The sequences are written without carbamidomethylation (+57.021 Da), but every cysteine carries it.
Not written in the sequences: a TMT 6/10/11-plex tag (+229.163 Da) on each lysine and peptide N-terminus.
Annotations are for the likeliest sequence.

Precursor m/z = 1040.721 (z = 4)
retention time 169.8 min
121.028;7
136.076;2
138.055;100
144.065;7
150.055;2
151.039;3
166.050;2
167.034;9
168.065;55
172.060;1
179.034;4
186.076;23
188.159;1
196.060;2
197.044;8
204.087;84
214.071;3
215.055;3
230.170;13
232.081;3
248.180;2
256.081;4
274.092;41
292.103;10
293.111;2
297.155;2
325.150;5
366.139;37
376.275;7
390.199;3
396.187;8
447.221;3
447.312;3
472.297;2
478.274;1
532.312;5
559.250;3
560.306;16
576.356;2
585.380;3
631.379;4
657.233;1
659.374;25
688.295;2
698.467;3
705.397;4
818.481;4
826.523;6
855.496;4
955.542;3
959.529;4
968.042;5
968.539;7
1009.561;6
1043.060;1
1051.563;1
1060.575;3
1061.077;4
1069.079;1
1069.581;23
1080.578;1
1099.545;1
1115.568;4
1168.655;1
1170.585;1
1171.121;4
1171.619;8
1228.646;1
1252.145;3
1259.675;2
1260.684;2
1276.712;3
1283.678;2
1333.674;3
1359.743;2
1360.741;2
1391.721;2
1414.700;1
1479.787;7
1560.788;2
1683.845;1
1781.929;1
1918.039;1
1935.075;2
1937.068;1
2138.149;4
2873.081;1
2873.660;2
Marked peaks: 136.076: immonium Y, 138.055: ox HexNAc fragment, 144.065: ox HexNAc fragment, 168.065: ox HexNAc-2H2O, 186.076: ox HexNAc-H2O, 204.087: ox HexNAc, 230.170: whole tag, 366.139: ox HexHexNAc, 376.275: y1, 390.199: b1, 447.221: b2, 532.312: a3, 560.306: b3, 631.379: a4, 659.374: b4, 855.496: b6, 968.042: Y0^2, 968.539: Y0^2 isotope, 1069.581: Y1^2, 1080.578: y7, 1168.655: b9, 1171.121: Y2^2, 1171.619: Y2^2 isotope, 1252.145: Y3^2, 1259.675: y9-17, 1260.684: y9-17 isotope, 1276.712: y9, 1935.075: Y0, 2138.149: Y1
Assignment: CGLVPVLAENYNK plus an N-glycan near 2223 Da; its composition is open, taking the precursor as the M+2 isotope peak (confidence 0.90)
Observed mass: 4158.855 Da

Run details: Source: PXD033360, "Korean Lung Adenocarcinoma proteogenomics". The biological material was derived from Homo sapiens. Sample conditions: material: lung tissue; clinical group: never-smoker lung adenocarcinoma without EGFR or ALK alteration; extract: tryptic peptides, high-pH reversed-phase fraction, global proteome; fraction: 21. Protein digestion was performed with trypsin. Fragmentation by HCD; spectra measured on Q Exactive.